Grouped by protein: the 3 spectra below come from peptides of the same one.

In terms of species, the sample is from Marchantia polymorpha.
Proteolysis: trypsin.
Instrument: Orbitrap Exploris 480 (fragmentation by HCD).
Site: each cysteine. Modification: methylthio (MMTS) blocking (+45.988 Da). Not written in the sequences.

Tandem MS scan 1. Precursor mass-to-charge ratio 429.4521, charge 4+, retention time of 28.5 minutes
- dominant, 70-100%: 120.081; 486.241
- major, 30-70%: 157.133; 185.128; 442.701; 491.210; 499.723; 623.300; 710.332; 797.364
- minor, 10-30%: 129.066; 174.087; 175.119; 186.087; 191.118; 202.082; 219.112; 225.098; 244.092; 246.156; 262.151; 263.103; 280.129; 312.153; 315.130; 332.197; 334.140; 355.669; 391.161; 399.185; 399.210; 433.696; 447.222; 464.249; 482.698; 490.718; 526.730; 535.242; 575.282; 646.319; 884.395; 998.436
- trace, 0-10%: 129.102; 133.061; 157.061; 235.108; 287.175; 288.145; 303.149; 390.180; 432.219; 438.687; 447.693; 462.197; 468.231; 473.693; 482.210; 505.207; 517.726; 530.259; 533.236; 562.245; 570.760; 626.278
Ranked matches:
1. LAFDQAANSSSHSHSR 99%
Fragment matches: 120.081 -> imm F; 157.133 -> a2; 174.087 -> internal NS-CO; 175.119 -> y1; 185.128 -> b2; 186.087 -> internal AN; 191.118 -> internal AF-CO; 202.082 -> internal NS; 219.112 -> internal AF; 225.098 -> internal SH; 235.108 -> y4-NH3(2+); 244.092 -> internal DQ; 262.151 -> y2; 263.103 -> internal FD; 303.149 -> y5-H2O(2+); 312.153 -> y5(2+); 315.130 -> internal DQA; 332.197 -> b3; 334.140 -> internal AFD; 355.669 -> y6(2+); 390.180 -> y7-H2O(2+); 391.161 -> internal FDQ; 399.185 -> y7(2+); 399.210 -> y3; 433.696 -> y8-H2O(2+); 442.701 -> y8(2+); 447.222 -> b4; 462.197 -> internal AFDQ; 468.231 -> y4-H2O; 486.241 -> y4; 490.718 -> y9-H2O(2+); 491.210 -> y9-NH3(2+); 499.723 -> y9(2+); 526.730 -> y10-NH3(2+); 535.242 -> y10(2+); 562.245 -> y11-NH3(2+); 570.760 -> y11(2+); 575.282 -> b5; 623.300 -> y5; 626.278 -> y12-NH3(2+); 646.319 -> b6; 710.332 -> y6; 797.364 -> y7; 884.395 -> y8; 998.436 -> y9

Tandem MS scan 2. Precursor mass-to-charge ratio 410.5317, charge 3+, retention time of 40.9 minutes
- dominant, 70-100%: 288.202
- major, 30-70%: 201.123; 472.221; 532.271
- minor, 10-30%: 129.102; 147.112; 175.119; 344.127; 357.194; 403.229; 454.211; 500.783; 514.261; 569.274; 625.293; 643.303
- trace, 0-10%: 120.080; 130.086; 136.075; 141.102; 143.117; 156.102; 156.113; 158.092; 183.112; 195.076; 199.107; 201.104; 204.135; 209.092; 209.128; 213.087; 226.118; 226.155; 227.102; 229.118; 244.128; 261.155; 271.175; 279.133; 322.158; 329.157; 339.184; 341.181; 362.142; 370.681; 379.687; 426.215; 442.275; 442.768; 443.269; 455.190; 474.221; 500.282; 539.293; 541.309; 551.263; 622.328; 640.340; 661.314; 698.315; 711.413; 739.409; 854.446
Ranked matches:
1. KPMDPEEDLR 99%
Fragment matches: 158.092 -> y1-NH3; 175.119 -> y1; 199.107 -> internal PE-CO; 201.123 -> internal DL-CO; 209.092 -> internal PE-H2O; 209.128 -> b2-NH3; 213.087 -> internal DP; 226.155 -> b2; 227.102 -> internal PE; 229.118 -> internal DL; 271.175 -> y2-NH3; 288.202 -> y2; 322.158 -> y5-H2O(2+); 339.184 -> b3-H2O; 344.127 -> internal PMD; 357.194 -> b3; 370.681 -> y6-H2O(2+); 379.687 -> y6(2+); 403.229 -> y3; 454.211 -> b4-H2O; 455.190 -> b4-NH3; 472.221 -> b4; 514.261 -> y4-H2O; 532.271 -> y4; 551.263 -> b5-H2O; 569.274 -> b5; 643.303 -> y5-H2O; 661.314 -> y5; 698.315 -> b6

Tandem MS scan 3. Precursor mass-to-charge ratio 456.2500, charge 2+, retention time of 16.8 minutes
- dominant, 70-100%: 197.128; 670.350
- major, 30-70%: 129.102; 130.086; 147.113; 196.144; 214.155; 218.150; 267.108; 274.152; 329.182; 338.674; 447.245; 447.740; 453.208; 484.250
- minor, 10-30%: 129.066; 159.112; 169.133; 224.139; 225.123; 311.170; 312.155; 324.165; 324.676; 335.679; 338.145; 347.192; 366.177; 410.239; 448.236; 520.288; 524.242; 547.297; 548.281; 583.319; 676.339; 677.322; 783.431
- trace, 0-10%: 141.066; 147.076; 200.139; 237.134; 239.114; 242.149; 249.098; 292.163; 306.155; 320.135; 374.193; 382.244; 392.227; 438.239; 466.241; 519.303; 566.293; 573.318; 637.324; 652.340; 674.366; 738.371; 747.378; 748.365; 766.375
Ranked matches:
1. QLSVHEAK 99%
Fragment matches: 129.102 -> y1-H2O; 130.086 -> y1-NH3; 147.113 -> y1; 200.139 -> y2-H2O; 214.155 -> a2; 218.150 -> y2; 224.139 -> b2-H2O; 225.123 -> b2-NH3; 237.134 -> internal VH; 239.114 -> internal HE-CO; 242.149 -> b2; 249.098 -> internal HE-H2O; 267.108 -> internal HE; 274.152 -> b5-H2O(2+); 292.163 -> y5(2+); 306.155 -> internal SVH-H2O; 311.170 -> b3-H2O; 312.155 -> b3-NH3; 320.135 -> internal HEA-H2O; 324.165 -> internal SVH; 329.182 -> b3; 335.679 -> y6(2+); 338.145 -> internal HEA; 338.674 -> b6-H2O(2+); 347.192 -> y3; 366.177 -> internal VHE; 374.193 -> b7-H2O(2+); 410.239 -> b4-H2O; 447.245 -> prec-H2O(2+); 447.740 -> prec-NH3(2+); 453.208 -> internal SVHE; 466.241 -> y4-H2O; 484.250 -> y4; 547.297 -> b5-H2O; 548.281 -> b5-NH3; 566.293 -> y5-NH3; 583.319 -> y5; 652.340 -> y6-H2O; 670.350 -> y6; 676.339 -> b6-H2O; 677.322 -> b6-NH3; 747.378 -> b7-H2O; 748.365 -> b7-NH3; 783.431 -> y7

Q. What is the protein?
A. dynamin GTPase (AXG93_1838s1110, A0A176WGT2).

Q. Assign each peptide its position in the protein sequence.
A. KPMDPEEDLR (758-767), QLSVHEAK (850-857), LAFDQAANSSSHSHSR (885-900).

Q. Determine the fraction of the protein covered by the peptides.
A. Out of 955 residues, 34; that is 4%.